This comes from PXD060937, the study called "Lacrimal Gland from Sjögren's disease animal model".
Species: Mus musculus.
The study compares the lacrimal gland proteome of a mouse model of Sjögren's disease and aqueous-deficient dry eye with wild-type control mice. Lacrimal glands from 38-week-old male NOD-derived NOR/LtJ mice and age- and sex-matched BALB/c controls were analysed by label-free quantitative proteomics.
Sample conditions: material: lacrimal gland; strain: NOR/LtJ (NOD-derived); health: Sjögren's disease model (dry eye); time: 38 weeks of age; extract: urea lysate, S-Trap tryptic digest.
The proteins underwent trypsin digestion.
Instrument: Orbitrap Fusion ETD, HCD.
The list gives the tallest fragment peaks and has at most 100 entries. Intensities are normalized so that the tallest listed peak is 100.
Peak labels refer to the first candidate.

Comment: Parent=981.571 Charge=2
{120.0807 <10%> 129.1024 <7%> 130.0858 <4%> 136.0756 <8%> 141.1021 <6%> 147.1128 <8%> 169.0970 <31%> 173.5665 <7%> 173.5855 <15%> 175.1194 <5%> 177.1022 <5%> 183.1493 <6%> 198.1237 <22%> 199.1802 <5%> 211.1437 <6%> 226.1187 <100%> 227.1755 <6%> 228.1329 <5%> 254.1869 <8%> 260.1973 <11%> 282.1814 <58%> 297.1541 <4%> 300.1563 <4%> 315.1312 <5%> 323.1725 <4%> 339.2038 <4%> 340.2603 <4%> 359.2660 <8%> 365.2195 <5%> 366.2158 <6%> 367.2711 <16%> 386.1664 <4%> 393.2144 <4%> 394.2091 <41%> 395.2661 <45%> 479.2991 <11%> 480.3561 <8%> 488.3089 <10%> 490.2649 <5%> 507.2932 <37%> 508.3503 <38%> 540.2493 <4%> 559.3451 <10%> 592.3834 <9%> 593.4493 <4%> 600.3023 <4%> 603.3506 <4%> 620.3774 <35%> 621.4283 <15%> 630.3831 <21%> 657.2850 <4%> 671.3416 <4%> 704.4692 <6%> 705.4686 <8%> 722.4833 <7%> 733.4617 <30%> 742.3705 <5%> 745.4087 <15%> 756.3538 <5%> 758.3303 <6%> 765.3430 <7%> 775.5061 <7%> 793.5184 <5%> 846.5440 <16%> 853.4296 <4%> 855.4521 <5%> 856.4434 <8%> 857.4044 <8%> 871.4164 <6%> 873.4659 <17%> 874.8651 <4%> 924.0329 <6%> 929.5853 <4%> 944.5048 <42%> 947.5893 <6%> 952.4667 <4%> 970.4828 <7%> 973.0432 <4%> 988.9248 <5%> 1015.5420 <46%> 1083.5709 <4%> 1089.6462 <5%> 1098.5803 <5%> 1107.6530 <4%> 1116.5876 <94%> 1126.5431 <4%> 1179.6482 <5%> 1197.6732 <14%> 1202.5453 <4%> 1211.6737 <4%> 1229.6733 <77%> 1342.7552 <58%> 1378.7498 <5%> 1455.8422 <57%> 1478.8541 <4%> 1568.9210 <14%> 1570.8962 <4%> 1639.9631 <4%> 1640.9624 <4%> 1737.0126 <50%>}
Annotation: y1 = 147.1128; y2 = 260.1973; y3 = 359.2660; y4 = 488.3089; y5 = 559.3451; y6 = 630.3831; y7 = 745.4087; y8 = 873.4659; y9 = 944.5048; y10 = 1015.5420; y11 = 1116.5876; y12 = 1229.6733; y13 = 1342.7552; y14 = 1455.8422; y15 = 1568.9210; y16 = 1639.9631; y17 = 1737.0126; b2 = 226.1187; b3 = 323.1725; b4 = 394.2091; b5 = 507.2932; b6 = 620.3774; b7 = 733.4617; b8 = 846.5440; b9 = 947.5893; y1-H2O = 129.1024; y1-NH3 = 130.0858; y8-H2O = 855.4521; y8-NH3 = 856.4434; y11-H2O = 1098.5803; y12-H2O = 1211.6737; y18-H2O++ = 924.0329; b5-NH3 = 490.2649; b6-NH3 = 603.3506; b9-H2O = 929.5853; a2 = 198.1237; a4 = 366.2158; a5 = 479.2991; a6 = 592.3834; a7 = 705.4686; internal PA-CO = 141.1021; internal PA = 169.0970; internal IL-CO = 199.1802; internal IL = 227.1755; internal PAI = 282.1814; internal QPA = 297.1541; internal AEV = 300.1563; internal AQD = 315.1312; internal ILL = 340.2603; internal AAQD = 386.1664; internal PAIL = 395.2661; internal PAILL = 508.3503; y16 iso1 = 1640.9624
Putative peptide: PQPAILLLTAAQDAAEVLK
Confidence in the match: high
Molecular formula: C89H152N22O27
Share of listed intensity explained: 80%
Cleavages seen: 17 of 18